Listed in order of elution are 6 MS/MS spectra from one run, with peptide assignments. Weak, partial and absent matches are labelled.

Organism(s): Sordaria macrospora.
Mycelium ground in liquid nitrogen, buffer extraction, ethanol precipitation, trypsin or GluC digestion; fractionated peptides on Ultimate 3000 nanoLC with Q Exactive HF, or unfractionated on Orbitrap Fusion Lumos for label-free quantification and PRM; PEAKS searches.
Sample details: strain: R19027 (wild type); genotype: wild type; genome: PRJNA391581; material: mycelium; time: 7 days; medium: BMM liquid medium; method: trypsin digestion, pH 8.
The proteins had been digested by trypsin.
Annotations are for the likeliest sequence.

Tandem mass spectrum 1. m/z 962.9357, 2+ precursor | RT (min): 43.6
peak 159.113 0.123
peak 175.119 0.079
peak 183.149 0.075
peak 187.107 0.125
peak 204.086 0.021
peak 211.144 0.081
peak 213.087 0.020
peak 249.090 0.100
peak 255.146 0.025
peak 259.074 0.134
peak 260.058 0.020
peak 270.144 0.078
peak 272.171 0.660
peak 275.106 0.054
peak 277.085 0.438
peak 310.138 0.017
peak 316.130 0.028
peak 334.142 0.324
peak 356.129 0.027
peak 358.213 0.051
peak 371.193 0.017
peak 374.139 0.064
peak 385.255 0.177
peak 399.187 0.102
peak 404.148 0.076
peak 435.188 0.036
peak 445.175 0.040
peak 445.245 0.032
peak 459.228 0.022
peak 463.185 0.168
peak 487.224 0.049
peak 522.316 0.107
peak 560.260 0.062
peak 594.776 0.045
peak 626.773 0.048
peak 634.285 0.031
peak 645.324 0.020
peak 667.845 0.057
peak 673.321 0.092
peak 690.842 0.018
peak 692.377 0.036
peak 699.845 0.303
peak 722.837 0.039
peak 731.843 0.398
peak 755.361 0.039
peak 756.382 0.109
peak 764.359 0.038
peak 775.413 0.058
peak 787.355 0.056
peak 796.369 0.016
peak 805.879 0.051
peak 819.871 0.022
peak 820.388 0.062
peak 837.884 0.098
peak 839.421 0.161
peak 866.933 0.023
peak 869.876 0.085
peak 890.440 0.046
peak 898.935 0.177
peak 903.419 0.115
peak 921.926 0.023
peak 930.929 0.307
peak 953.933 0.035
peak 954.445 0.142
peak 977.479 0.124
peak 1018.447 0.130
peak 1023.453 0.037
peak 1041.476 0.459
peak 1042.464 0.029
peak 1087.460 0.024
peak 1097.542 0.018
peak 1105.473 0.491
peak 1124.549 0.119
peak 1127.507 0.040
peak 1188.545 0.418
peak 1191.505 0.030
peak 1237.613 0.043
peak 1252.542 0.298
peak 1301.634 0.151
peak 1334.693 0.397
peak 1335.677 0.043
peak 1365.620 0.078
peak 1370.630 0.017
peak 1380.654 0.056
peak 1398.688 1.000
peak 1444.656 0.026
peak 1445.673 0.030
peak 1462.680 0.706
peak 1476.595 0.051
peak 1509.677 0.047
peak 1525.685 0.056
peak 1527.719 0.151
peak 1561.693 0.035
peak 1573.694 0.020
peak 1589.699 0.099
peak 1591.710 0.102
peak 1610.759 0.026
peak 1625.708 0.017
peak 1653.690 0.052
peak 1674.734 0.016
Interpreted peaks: y1 = 175.119 | y2 = 272.171 | y3 = 385.255 | y4 = 522.316 | y7 = 903.419 | y8 = 1018.447 | y9 = 1105.473 | y10 = 1252.542 | y10^2 = 626.773 | y11 = 1365.620 | y12 = 1462.680 | y12^2 = 731.843 | y13 = 1591.710 | y13^2 = 796.369 | y14^2 = 869.876 | b2 = 187.107 | b3 = 334.142 | b4 = 463.185 | b6 = 673.321 | b7 = 820.388 | b14 = 1653.690 | y2-NH3 = 255.146 | y9-H2O = 1087.460 | y12-H2O = 1444.656 | y12-H2O^2 = 722.837 | y13-H2O^2 = 787.355 | y14-CH4SO^2 = 837.884 | b3-CH4SO = 270.144 | b3-H2O = 316.130 | b4-CH4SO = 399.187 | b4-H2O = 445.175 | b14-CH4SO = 1589.699 | a2 = 159.113 | a4 = 435.188 | a6 = 645.324 | precursor-CH4SO^2 = 930.929 | precursor-H2O^2 = 953.933 | int(PL-CO) = 183.149 | int(PL) = 211.144 | int(M(ox)E-CO) = 249.090 | int(M(ox)E-H2O) = 259.074 | int(M(ox)E) = 277.085 | int(M(ox)EP-H2O) = 356.129 | int(PLF) = 358.213 | int(M(ox)EP) = 374.139 | int(PLFS) = 445.245 | int(M(ox)EPL) = 487.224
Putative peptide: SVM(ox)EPLFSDMSM(diox)HLPR
Estimated probability: 0.50
Not ruled out: SVM(ox)EPLFSDM(diox)SMHLPR [0.40]
Protein match: Exportin-T (SMACR_02296, A0A8S8ZLK7) | Taxon: Sordaria macrospora

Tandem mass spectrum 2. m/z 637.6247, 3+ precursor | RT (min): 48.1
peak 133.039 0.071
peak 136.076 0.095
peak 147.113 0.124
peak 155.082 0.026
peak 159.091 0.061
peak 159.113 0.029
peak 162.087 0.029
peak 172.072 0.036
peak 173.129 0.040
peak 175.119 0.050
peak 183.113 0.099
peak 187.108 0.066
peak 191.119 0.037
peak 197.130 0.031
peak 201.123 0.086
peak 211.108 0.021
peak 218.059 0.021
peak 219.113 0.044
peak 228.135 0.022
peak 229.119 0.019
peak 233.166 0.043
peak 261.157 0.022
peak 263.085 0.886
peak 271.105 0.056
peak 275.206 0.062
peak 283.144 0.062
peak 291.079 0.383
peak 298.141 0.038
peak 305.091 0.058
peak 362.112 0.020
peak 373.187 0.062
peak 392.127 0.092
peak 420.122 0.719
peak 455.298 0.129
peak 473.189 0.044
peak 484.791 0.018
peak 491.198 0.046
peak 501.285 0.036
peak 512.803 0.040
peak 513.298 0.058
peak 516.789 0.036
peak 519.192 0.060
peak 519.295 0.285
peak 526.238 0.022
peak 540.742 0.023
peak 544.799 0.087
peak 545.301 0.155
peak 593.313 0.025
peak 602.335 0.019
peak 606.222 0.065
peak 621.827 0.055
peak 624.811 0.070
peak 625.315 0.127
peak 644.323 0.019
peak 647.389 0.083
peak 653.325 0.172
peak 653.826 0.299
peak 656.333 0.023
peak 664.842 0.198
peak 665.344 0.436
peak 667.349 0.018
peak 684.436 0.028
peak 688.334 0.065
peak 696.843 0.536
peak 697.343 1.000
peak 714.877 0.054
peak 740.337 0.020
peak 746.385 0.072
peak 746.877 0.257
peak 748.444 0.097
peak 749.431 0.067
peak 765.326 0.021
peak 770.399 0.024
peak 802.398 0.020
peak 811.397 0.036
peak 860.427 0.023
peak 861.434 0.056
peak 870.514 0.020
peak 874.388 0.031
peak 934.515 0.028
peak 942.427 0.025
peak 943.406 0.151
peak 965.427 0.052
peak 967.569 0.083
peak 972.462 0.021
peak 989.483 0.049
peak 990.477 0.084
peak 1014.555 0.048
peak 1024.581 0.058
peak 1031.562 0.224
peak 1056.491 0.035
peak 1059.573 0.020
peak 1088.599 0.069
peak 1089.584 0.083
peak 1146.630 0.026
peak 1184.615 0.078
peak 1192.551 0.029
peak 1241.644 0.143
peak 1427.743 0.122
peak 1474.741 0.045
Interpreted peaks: y1 = 147.113 | y2 = 275.206 | y4 = 519.295 | y5 = 647.389 | y6 = 748.444 | y7 = 934.515 | y8 = 1031.562 | y9 = 1088.599 | y9^2 = 544.799 | y10^2 = 624.811 | y11^2 = 653.325 | y12^2 = 696.843 | y13^2 = 746.385 | b2 = 291.079 | b3 = 420.122 | b4 = 519.192 | b5 = 606.222 | y4-CH4SO = 455.298 | y4-H2O = 501.285 | y6-CH4SO = 684.436 | y7-CH4SO = 870.514 | y8-CH4SO = 967.569 | y8-NH3 = 1014.555 | y9-CH4SO^2 = 512.803 | y10-CH4SO = 1184.615 | y11-CH4SO = 1241.644 | y11-H2O^2 = 644.323 | y12-CH4SO^2 = 664.842 | y12-NH3^2 = 688.334 | y13-CH4SO = 1427.743 | y13-NH3 = 1474.741 | a2 = 263.085 | a3 = 392.127 | a4 = 491.198 | int(GP) = 155.082 | int(VS-CO) = 159.113 | int(VS) = 187.108 | int(EV-CO) = 201.123 | int(EV-H2O) = 211.108 | int(GC(cam)) = 218.059 | int(EV) = 229.119 | int(SGC(cam)) = 305.091 | int(SGC(cam)G) = 362.112 | int(KPM(ox)) = 373.187 | Imm-W = 159.091
Putative peptide: C(pyrocam)FEVSGC(cam)GPWTKPM(ox)KK
Estimated probability: 0.70
Not ruled out: -

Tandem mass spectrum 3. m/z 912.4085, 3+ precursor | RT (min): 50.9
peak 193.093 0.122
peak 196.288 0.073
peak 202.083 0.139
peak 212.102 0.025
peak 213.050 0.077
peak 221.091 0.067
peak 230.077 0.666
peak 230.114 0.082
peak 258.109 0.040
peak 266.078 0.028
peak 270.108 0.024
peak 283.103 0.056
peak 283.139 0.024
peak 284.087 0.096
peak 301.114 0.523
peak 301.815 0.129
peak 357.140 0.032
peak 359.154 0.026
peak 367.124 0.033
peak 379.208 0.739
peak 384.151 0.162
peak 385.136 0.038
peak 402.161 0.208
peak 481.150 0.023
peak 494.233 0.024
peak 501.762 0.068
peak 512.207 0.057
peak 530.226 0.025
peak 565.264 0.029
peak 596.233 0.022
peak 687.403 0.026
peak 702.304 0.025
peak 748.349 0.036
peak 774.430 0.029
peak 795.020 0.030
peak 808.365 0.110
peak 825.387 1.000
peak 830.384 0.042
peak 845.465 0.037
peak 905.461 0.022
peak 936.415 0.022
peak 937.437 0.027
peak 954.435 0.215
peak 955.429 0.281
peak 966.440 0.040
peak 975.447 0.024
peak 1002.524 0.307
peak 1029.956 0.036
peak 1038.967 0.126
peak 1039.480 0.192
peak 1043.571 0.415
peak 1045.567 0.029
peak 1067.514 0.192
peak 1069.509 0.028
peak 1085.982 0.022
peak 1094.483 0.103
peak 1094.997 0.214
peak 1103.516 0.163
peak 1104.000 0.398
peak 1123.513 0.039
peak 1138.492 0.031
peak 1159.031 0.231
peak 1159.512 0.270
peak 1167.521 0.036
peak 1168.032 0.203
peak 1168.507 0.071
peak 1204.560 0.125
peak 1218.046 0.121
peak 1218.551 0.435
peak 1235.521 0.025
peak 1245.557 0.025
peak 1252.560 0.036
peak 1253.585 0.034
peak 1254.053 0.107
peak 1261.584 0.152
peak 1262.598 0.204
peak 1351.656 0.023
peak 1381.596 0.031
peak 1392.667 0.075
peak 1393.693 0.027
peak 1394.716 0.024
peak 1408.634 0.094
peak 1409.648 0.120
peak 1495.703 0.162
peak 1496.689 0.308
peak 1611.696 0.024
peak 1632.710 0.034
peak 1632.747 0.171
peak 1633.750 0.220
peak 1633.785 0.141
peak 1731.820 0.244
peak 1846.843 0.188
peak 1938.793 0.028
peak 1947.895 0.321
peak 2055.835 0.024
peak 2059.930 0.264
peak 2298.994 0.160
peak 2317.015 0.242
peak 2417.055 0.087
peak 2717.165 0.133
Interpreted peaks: y3 = 379.208 | y4 = 494.233 | y5 = 565.264 | y5^2 = 283.139 | y7 = 825.387 | y8 = 954.435 | y9 = 1067.514 | y10 = 1204.560 | y11 = 1261.584 | y13 = 1495.703 | y13^2 = 748.349 | y14 = 1632.747 | y15 = 1731.820 | y16 = 1846.843 | y17 = 1947.895 | y18^2 = 1038.967 | y20^2 = 1167.521 | y21^2 = 1218.046 | b2 = 230.077 | b3 = 301.114 | b4 = 402.161 | b5 = 530.226 | b19^2 = 1085.982 | y7-NH3 = 808.365 | y8-H2O = 936.415 | y18-NH3 = 2059.930 | y18-H2O^2 = 1029.956 | y19-H2O^2 = 1094.483 | y20-NH3 = 2317.015 | y21-H2O = 2417.055 | b2-NH3 = 213.050 | b3-H2O = 283.103 | b3-NH3 = 284.087 | b4-H2O = 384.151 | b4-NH3 = 385.136 | b5-H2O = 512.207 | a2 = 202.083 | int(TQ-H2O) = 212.102 | int(TQ) = 230.114 | int(QE) = 258.109 | int(TQE) = 359.154 | y11 M+1 = 1262.598 | y14 M+1 = 1633.750
Putative peptide: NDATQEQ(deam)TDVHSFGHLEPYADGFR
Estimated probability: 0.95
Not ruled out: -
PTMs: deamidation on Q7 | Bond coverage: 18 of 23 | Protein match: Catalase-peroxidase (katG, A0A8S8ZXI8) | Taxon: Sordaria macrospora

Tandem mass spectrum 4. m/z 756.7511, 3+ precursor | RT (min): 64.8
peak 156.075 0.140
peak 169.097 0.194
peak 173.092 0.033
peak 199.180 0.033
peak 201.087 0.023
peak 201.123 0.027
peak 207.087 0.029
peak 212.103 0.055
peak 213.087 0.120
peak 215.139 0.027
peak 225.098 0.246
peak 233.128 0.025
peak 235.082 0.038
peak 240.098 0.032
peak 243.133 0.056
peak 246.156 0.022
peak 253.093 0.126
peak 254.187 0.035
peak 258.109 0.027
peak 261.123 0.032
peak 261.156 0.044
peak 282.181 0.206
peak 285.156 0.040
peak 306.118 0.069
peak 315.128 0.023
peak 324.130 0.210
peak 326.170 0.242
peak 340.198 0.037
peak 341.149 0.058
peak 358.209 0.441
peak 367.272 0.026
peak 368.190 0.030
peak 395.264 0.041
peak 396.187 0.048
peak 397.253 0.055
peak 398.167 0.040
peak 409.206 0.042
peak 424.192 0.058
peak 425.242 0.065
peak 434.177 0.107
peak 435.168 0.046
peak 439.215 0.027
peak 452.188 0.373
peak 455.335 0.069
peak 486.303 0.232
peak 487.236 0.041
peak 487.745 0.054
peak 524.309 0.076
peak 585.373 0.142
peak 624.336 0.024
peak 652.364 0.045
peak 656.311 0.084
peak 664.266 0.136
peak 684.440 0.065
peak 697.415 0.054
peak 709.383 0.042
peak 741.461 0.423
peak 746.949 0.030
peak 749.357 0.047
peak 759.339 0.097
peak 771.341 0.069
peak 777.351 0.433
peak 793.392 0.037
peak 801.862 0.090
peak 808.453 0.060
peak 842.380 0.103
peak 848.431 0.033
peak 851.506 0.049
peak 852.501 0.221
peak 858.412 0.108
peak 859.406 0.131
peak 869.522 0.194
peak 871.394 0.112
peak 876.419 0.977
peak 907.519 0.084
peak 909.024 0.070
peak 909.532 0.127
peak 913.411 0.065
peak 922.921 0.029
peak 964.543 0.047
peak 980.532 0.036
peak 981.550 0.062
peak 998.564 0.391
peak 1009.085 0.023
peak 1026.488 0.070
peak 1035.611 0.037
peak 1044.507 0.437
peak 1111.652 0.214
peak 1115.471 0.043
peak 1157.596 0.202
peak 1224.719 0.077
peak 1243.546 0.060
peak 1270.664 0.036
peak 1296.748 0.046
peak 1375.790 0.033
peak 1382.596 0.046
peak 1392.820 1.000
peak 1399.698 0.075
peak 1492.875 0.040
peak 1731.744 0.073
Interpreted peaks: y2 = 261.156 | y3 = 358.209 | y4 = 486.303 | y5 = 585.373 | y6 = 684.440 | y7 = 741.461 | y8 = 869.522 | y9 = 998.564 | y10 = 1111.652 | y11 = 1224.719 | y13 = 1392.820 | y17^2 = 909.024 | b2 = 253.093 | b3 = 324.130 | b4 = 452.188 | b6 = 664.266 | b7 = 777.351 | b8 = 876.419 | b9^2 = 487.236 | b10 = 1044.507 | b11 = 1157.596 | y3-H2O = 340.198 | y8-NH3 = 852.501 | y13-NH3 = 1375.790 | y16-H2O^2 = 851.506 | y18-NH3^2 = 964.543 | b2-H2O = 235.082 | b3-H2O = 306.118 | b4-H2O = 434.177 | b7-H2O = 759.339 | b8-H2O = 858.412 | a2 = 225.098 | a4 = 424.192 | a7 = 749.357 | a8 = 848.431 | int(PA) = 169.097 | int(PN) = 212.103 | int(PD) = 213.087 | int(LE-CO) = 215.139 | int(EQ-H2O) = 240.098 | int(LE) = 243.133 | int(EQ) = 258.109 | int(PAL) = 282.181 | int(QGV) = 285.156 | int(EQG) = 315.128 | int(PDI) = 326.170 | int(PALL) = 395.264 | int(PDIV) = 425.242 | int(PALLE) = 524.309 | int(PALLEQ) = 652.364 | y17^2 M+1 = 909.532
Putative peptide: N(deam)HAQPDIVPALLEQGVVKPNK
Estimated probability: 0.98
Not ruled out: -
PTMs: deamidation on N1 | Bond coverage: 17 of 20 | Protein match: Enoyl reductase (ER) domain-containing protein (SMACR_00250, A0A8S9A423) | Taxon: Sordaria macrospora

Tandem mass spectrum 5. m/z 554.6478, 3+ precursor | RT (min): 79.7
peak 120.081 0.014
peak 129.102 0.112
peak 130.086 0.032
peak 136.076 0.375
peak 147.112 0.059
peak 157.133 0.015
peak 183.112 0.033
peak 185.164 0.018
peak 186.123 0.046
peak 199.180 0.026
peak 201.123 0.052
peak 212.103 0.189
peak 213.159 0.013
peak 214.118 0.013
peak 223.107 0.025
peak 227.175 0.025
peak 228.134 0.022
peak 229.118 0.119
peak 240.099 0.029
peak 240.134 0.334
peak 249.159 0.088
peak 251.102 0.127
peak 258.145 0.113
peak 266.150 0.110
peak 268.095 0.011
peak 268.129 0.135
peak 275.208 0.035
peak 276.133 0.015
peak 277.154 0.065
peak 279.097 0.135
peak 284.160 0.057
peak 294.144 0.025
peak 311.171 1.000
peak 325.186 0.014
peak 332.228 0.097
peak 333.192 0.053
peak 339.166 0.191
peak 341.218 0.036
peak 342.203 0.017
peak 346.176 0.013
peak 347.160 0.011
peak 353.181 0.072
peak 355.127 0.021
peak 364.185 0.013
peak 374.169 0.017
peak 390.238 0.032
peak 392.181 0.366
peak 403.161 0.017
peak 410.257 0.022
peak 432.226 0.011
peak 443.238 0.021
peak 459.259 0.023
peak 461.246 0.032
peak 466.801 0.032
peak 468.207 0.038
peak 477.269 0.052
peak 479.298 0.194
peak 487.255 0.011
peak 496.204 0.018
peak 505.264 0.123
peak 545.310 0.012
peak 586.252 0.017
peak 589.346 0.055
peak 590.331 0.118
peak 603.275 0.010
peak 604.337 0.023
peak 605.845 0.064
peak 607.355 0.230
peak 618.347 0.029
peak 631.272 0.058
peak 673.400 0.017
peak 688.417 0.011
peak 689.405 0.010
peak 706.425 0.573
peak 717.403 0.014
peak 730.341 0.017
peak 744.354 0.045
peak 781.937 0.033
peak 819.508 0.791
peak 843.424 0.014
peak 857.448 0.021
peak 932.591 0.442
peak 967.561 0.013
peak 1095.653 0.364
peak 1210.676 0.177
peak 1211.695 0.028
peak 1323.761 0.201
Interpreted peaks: y1 = 147.112 | y2 = 275.208 | y3 = 332.228 | y4 = 479.298 | y5 = 607.355 | y6 = 706.425 | y7 = 819.508 | y7^2 = 410.257 | y8 = 932.591 | y8^2 = 466.801 | y9 = 1095.653 | y10 = 1210.676 | y10^2 = 605.845 | y11 = 1323.761 | y14^2 = 781.937 | b3 = 268.129 | b4 = 339.166 | b7 = 730.341 | b8 = 843.424 | y1-H2O = 129.102 | y1-NH3 = 130.086 | y5-NH3 = 590.331 | a3 = 240.134 | a4 = 311.171 | int(LV-CO) = 185.164 | int(GK) = 186.123 | int(LL-CO) = 199.180 | int(LD-CO) = 201.123 | int(LV) = 213.159 | int(LL) = 227.175 | int(VQ) = 228.134 | int(LD) = 229.118 | int(D(-h2o)AA) = 240.099 | int(YL-CO) = 249.159 | int(DY-CO) = 251.102 | int(QF) = 276.133 | int(YL) = 277.154 | int(DY) = 279.097 | int(FGK) = 333.192 | int(LVQ) = 341.218 | int(D(-h2o)AAL) = 353.181 | int(YLL) = 390.238 | int(LDY) = 392.181 | int(VQFG) = 432.226 | int(LDYL) = 505.264 | Imm-F = 120.081 | Imm-Y = 136.076
Putative peptide: VD(-h2o)AALDYLLVQFGKK
Estimated probability: 0.85
Not ruled out: -
PTMs: dehydration on D2 | Bond coverage: 13 of 14 | Protein match: Transaldolase (SMACR_05032, A0A8S9A325) | Taxon: Sordaria macrospora

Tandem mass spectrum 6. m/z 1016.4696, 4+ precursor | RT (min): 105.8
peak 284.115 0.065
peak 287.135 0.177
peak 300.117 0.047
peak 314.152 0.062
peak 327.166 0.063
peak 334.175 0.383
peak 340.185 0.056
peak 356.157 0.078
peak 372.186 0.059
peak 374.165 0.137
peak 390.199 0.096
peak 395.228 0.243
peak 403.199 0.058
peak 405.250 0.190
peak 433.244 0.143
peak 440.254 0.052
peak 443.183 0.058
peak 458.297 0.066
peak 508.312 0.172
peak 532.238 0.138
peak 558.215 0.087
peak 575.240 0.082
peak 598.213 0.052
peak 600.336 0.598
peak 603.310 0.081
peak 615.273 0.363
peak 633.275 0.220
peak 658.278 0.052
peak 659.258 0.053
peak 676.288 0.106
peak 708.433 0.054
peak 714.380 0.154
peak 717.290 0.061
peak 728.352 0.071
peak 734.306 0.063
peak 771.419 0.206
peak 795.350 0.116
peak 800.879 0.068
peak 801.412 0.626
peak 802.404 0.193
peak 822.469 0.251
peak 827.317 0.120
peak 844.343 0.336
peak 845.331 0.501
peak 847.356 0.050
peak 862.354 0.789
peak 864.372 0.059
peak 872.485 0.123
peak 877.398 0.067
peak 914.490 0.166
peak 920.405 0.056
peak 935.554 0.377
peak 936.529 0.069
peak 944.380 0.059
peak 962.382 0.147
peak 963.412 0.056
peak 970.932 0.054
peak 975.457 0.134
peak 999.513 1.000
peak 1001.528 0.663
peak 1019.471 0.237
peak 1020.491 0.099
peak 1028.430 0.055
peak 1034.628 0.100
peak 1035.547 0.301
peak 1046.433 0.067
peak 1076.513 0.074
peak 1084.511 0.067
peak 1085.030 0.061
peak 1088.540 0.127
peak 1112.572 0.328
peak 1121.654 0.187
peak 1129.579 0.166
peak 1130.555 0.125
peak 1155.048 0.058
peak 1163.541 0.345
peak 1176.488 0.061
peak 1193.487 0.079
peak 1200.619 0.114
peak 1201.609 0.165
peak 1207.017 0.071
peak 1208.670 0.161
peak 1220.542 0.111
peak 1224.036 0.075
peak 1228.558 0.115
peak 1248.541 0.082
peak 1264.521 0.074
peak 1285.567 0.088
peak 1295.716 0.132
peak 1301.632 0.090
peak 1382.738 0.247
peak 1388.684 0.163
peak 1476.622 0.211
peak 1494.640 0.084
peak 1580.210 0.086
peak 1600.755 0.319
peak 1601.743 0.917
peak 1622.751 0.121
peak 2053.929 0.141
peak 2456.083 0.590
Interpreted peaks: y3 = 390.199 | y5 = 600.336 | y6 = 714.380 | y7 = 801.412 | y8 = 914.490 | y9 = 1001.528 | y10 = 1129.579 | y11 = 1200.619 | y13 = 1388.684 | y15 = 1622.751 | y19^2 = 1019.471 | y22^2 = 1155.048 | y23^2 = 1228.558 | b3 = 287.135 | b4 = 374.165 | b6 = 575.240 | b7 = 676.288 | b9 = 862.354 | b11 = 1046.433 | b12 = 1193.487 | b13 = 1264.521 | b15 = 1494.640 | y3-H2O = 372.186 | y10-NH3 = 1112.572 | b4-H2O = 356.157 | b5-H2O = 443.183 | b6-NH3 = 558.215 | b7-H2O = 658.278 | b7-NH3 = 659.258 | b9-H2O = 844.343 | b9-NH3 = 845.331 | b11-H2O = 1028.430 | b12-NH3 = 1176.488 | b15-H2O = 1476.622 | int(PLE) = 340.185 | int(PSFA) = 403.199 | int(PSFAE) = 532.238
Putative peptide: TQGSSNTGEPSFAETIM(ox)SALNTVTPDSTAQSISNPLENK and a sodium ion in place of a proton (+21.982 Da), position not fixed by the fragments
Estimated probability: 0.90
Not ruled out: -
Protein match: Uncharacterized protein (SMACR_06292, A0A8S8ZWH9) | Taxon: Sordaria macrospora